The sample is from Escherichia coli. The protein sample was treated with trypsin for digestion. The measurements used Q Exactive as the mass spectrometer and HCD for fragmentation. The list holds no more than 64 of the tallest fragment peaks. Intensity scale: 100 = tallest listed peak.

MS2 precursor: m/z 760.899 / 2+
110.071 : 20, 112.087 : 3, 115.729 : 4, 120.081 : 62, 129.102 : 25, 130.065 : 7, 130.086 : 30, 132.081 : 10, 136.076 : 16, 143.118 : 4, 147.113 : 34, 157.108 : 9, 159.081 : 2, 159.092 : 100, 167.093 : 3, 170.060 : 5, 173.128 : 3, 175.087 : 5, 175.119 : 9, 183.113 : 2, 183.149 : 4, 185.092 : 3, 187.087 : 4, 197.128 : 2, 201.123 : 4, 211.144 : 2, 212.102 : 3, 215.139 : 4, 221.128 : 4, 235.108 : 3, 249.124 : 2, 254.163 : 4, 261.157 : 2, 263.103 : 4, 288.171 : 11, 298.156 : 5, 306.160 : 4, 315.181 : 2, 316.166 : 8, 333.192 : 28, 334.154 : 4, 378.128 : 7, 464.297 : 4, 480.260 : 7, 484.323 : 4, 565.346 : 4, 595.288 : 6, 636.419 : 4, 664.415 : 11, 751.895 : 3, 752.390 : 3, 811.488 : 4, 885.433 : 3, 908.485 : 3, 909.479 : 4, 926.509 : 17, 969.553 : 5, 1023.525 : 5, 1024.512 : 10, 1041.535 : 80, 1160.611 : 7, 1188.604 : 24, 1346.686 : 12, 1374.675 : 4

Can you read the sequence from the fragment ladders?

The precursor at m/z 760.899 with charge 2+ has a neutral mass of 1519.783 Da.

Stepping through the y ions from the C-terminus, beginning from water plus a proton (19.018):
y1 147.113: +128.095 = K
y2 333.192: +186.079 = W
y3 480.260: +147.068 = F
y4 595.288: +115.028 = D
How far from the last y ion to MH+? 925.50 = an unassigned stretch

b series (read from the N-terminus; start 1.007, a proton):
b2 254.163: +253.156 = a gap that could be P + R
b4 464.297: +210.134 = a gap that could be L/I + P
b5 565.346: +101.049 = T
b6 664.415: +99.069 = V
b7 811.488: +147.073 = F
b8 926.509: +115.021 = D
b9 1041.535: +115.026 = D
b10 1188.604: +147.069 = F
b11 1374.675: +186.071 = W
Subtract the last b ion from the whole peptide (MH+, less water): 128.11 = K

Sequence with mass gaps: <253.156><210.134>TVFDDFWK.

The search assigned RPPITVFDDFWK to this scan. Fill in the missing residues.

253.156 Da is RP, whose residues add up to 253.154.
210.134 Da is PI, whose residues add up to 210.137.
Calculated mass 1519.782 Da; observed 1519.783 Da.

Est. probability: 0.99
Assigned peaks:
112.087 immonium R-NH3
120.081 immonium F
129.102 y1-H2O
130.086 y1-NH3
147.113 y1
159.092 immonium W
173.128 int. TV-CO
183.113 int. TV-H2O
183.149 int. PI-CO
197.128 int. IT-H2O
201.123 int. TV
211.144 int. PI
215.139 int. IT
235.108 int. FD-CO
254.163 b2
263.103 int. FD
306.160 int. FW-CO
315.181 y2-H2O
316.166 y2-NH3
333.192 y2
334.154 int. FW
378.128 int. FDD
464.297 b4
480.260 y3
565.346 b5
595.288 y4
636.419 a6
664.415 b6
751.895 precursor-H2O 2+
752.390 precursor-NH3 2+
811.488 b7
909.479 b8-NH3
926.509 b8
1023.525 b9-H2O
1024.512 b9-NH3
1041.535 b9
1160.611 a10
1188.604 b10
1346.686 y11-H2O
1374.675 b11